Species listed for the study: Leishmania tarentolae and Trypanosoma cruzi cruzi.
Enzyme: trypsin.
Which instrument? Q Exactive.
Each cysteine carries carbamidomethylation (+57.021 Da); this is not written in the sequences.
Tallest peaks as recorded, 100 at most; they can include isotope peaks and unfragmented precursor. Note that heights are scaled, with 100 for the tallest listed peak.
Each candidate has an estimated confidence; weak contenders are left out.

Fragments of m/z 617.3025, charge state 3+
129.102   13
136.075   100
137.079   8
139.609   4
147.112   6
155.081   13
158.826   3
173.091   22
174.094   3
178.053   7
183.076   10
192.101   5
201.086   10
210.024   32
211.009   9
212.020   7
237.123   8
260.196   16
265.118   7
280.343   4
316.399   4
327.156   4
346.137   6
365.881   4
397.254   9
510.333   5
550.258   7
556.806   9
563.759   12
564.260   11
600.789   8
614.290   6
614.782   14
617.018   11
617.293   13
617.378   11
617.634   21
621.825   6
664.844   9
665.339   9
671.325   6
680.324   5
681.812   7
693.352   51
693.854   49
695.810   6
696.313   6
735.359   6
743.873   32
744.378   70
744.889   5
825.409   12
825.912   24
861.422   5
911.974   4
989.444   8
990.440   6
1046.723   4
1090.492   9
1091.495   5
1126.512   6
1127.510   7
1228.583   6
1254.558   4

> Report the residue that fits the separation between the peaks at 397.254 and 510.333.
The gap equals 113.079 and corresponds to leucine or isoleucine (L/I), which has a residue mass of 113.084.

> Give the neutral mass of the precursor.
The m/z less the proton mass (1.00728), all multiplied by 3, is 1848.886 Da.

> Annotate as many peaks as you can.
147.112 y1
260.196 y2
397.254 y3
510.333 y4
556.806 y8++
664.844 y10++
693.352 y11++
743.873 y12++
825.409 y13++
201.086 b2
129.102 y1-H2O
735.359 y12-NH3++
183.076 b2-H2O
346.137 b3-H2O
173.091 a2
237.123 int(YT-CO)
265.118 int(YT)
136.075 Imm-Y
137.079 Imm-Y isotope
174.094 a2 isotope
665.339 y10++ isotope
693.854 y11++ isotope

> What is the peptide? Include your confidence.
1) EAYTGSEWREMLHLK (0.99)